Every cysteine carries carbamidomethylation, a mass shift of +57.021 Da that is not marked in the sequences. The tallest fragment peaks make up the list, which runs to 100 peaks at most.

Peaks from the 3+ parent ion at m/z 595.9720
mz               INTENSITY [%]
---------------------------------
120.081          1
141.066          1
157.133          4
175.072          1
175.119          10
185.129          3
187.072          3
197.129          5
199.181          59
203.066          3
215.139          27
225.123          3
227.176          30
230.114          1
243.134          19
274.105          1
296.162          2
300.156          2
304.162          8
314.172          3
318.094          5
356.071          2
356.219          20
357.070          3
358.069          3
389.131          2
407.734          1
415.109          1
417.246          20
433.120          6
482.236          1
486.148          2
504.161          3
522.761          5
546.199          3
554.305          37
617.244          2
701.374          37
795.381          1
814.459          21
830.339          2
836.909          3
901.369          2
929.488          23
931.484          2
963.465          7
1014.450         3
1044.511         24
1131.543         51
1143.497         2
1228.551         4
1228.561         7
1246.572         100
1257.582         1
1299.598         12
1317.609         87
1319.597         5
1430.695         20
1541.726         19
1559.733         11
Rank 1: LLELAN(deam)SDDLFHLER (secure)
PTMs: deamidation on N6 | Formula: C79H124N20O27 | Theoretical neutral mass: 1784.8945 Da | Error: -0.2 ppm | Share of listed intensity explained: 92% | Cleavages seen: 14 of 14 | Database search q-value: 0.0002 | Source protein: Eukaryotic translation initiation factor 3 subunit A (LOC113502878, A0A7E5WI27) | Location: 455-469 | Observed mass: 1784.894 Da | Residues the ladder does not order: none
Explained peaks:
1246.572 y10
1317.609 y11
199.181 a2
1131.543 y9
554.305 y4
701.374 y5
227.176 b2
215.139 internal LE-CO
1044.511 y8
929.488 y7
814.459 y6
356.219 b3
417.246 y3
1430.695 y12
1541.726 y13-H2O
243.134 internal LE
1299.598 y11-H2O
1559.733 y13
175.119 y1
304.162 y2
1228.561 y10-H2O
433.120 internal N(deam)SDD
522.761 y8^2
318.094 internal N(deam)SD
157.133 internal LA-CO
225.123 internal LE-H2O
314.172 internal ELA
836.909 y14^2
185.129 internal LA
203.066 internal N(deam)S
187.072 internal AN(deam)
300.156 internal LAN(deam)
389.131 internal AN(deam)SD
296.162 internal ELA-H2O
120.081 F immonium
175.072 internal N(deam)S-CO
407.734 y6^2
274.105 internal AN(deam)S

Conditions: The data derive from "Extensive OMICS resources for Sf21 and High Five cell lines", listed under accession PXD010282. Species listed for the study: Spodoptera frugiperda and Trichoplusia ni. Experimental condition: strain: High Five; material: cells; extract: tryptic peptides, high pH reversed-phase prefractionated; method: MaxQuant Andromeda peak list, HCD FTMS. Protease: trypsin. Fragments with a clear isotope pattern were recalculated as singly charged ions.